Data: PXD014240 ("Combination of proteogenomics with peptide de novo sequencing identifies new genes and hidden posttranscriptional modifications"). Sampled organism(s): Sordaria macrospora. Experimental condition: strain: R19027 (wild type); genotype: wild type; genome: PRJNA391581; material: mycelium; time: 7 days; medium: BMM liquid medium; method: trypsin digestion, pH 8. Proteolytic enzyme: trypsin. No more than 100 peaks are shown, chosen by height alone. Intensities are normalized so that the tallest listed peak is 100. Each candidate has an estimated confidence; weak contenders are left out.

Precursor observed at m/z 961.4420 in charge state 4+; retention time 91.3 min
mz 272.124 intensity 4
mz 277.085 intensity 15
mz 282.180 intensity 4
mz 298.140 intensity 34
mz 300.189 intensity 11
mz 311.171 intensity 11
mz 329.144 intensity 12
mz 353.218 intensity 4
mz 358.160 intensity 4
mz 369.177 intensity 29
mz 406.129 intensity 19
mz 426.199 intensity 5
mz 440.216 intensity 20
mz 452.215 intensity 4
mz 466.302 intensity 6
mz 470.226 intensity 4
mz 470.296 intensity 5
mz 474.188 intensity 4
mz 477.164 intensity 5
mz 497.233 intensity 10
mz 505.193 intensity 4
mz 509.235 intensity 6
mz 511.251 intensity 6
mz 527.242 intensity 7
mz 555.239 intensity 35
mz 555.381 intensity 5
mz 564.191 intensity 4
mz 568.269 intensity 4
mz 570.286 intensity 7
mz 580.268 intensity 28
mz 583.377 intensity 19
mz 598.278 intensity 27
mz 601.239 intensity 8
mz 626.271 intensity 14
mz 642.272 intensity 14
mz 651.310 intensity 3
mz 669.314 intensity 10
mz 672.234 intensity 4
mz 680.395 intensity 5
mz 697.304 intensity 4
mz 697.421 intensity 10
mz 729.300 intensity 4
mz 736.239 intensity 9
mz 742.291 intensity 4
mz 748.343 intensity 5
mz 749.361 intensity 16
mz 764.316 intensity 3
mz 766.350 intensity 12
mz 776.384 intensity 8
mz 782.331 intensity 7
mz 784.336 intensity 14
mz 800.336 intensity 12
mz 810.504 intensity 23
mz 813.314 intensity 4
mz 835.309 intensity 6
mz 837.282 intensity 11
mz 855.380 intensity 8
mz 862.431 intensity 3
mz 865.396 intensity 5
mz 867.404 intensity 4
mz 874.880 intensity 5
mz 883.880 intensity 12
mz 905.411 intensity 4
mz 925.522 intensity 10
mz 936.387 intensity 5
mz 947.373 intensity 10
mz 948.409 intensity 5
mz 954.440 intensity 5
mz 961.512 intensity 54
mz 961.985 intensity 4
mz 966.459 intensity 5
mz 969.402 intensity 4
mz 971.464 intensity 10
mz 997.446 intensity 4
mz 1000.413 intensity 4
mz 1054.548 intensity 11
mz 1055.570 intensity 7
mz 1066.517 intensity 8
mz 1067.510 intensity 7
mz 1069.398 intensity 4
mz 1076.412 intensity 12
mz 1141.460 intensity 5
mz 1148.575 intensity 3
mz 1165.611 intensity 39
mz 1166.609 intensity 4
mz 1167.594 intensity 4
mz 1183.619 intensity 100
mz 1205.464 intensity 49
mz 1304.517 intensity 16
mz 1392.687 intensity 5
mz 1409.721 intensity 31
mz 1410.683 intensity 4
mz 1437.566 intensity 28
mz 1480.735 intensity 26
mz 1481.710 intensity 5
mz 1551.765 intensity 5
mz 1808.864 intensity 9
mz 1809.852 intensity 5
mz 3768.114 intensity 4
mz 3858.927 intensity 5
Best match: LVSLGLNLDEEPEAAADAPAAAEGTPAAETGDSAM[Oxidation]EEVD
Est. probability: 90%
Alternatives: none in contention
Mods: oxidation on M35 | Precursor error: +4.6 ppm | Share of listed intensity explained: 46% | Bond coverage: 13 of 38 | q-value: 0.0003 | Source protein: Histidine kinase/HSP90-like ATPase domain-containing protein (SMACR_04445, A0A8S8ZWW4) | Position in protein: 670-708 | Taxon: Sordaria macrospora | Precursor neutral mass: 3841.739 Da | Order taken from the database: L1-S3, L4-G5, P12-E13, A16-A18, P19-T25, P26-E29, T30-D39
Interpreted peaks: 272.124 [internal EAA], 282.180 [b3-H2O+], 298.140 [internal PEA], 300.189 [b3+], 311.171 [internal APAA], 329.144 [internal AAAD], 358.160 [internal LDE], 369.177 [internal PEAA], 406.129 [internal M[Oxidation]EE], 470.296 [b5+], 477.164 [internal AM[Oxidation]EE], 497.233 [internal PAAAEG], 505.193 [internal M[Oxidation]EEV], 527.242 [internal PAAETG], 555.239 [internal PEAAAD], 555.381 [a6+], 583.377 [b6+], 680.395 [b7-NH3+], 697.421 [b7+], 810.504 [b8+], 925.522 [b9+], 1069.398 [y10+], 1165.611 [b11-H2O+], 1166.609 [b11-H2O+ isotope], 1183.619 [b11+], 1392.687 [b13-NH3+], 1409.721 [b13+], 1437.566 [y14+], 1480.735 [b14+], 1551.765 [b15+], 1808.864 [b18+], 1809.852 [b18+ isotope]